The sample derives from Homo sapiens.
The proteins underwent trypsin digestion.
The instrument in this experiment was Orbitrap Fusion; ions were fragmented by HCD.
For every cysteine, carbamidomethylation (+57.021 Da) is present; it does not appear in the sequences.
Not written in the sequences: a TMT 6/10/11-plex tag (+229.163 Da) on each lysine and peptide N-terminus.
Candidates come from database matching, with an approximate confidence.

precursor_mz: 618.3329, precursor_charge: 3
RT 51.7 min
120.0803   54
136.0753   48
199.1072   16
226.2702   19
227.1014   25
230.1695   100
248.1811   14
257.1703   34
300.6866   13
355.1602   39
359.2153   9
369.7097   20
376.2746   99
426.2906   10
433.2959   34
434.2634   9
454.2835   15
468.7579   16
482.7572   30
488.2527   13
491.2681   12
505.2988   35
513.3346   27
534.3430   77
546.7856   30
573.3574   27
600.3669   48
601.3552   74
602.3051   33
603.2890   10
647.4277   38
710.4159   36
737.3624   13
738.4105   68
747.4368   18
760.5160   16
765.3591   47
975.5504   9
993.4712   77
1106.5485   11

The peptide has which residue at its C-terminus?
Lysine [K].

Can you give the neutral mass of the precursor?
Mass (neutral) 1851.977 Da, computed as (m/z − 1.00728) × 3.

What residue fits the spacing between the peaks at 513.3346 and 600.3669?
Gap: 87.0323 | Match: serine (S) | Residue mass: 87.0320

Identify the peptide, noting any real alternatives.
{"EENYLDLFSHK": "high, 99%"}

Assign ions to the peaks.
120.0803 Imm-F | 136.0753 Imm-Y | 230.1695 cleaved tag | 257.1703 y2++ | 300.6866 y3++ | 359.2153 b1 | 376.2746 y1 | 488.2527 b2 | 513.3346 y2 | 600.3669 y3 | 602.3051 b3 | 737.3624 a4 | 747.4368 y4 | 765.3591 b4 | 975.5504 y6 | 993.4712 b6 | 1106.5485 b7

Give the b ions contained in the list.
b1, b2, b3, b4, b6 and b7.

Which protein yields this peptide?
KH domain-containing, RNA-binding, signal transduction-associated protein 1 (KHDRBS1, Q07666), residues 142 to 152.

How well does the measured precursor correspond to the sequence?
The error is -0.2 ppm, given a calculated m/z of 618.3330.

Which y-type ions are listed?
y1, y2, y3, y4 and y6.